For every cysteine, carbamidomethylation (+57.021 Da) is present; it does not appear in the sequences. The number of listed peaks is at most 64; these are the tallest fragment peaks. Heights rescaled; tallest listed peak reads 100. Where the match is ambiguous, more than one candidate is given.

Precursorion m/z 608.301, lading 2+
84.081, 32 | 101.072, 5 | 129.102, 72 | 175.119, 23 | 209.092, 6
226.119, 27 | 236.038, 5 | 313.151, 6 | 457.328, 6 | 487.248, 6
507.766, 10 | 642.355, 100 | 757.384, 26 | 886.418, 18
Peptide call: SNKEDPEQLR (very strong)
Modified residues: none; Explained intensity: 64%; Backbone bonds with an ion: 5 of 9; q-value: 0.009; Protein: Transcription initiation factor TFIID subunit 4B (TAF4B, Q92750); Order not fixed by the main ion series: S1-N2, P6-L9
Peak labels:
84.081, 32 K-NH3 immonium | 101.072, 5 Q immonium | 129.102, 72 ? | 175.119, 23 y1+ | 209.092, 6 ?
226.119, 27 ? | 236.038, 5 ? | 313.151, 6 b3-NH3+ | 457.328, 6 ? | 487.248, 6 ?
507.766, 10 y8++ | 642.355, 100 y5+ | 757.384, 26 y6+ | 886.418, 18 y7+

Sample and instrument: organism=Homo sapiens. Recorded for this sample: strain: Flp-In T-REx HEK293; material: cell lysate; genotype: stable expression of EGFP-CALCOCO1; treatment: bait: EGFP-CALCOCO1; extract: GFP immunoprecipitate. Enzymatic digestion was performed using trypsin. Spectra were acquired by HCD fragmentation; the instrument was Q Exactive.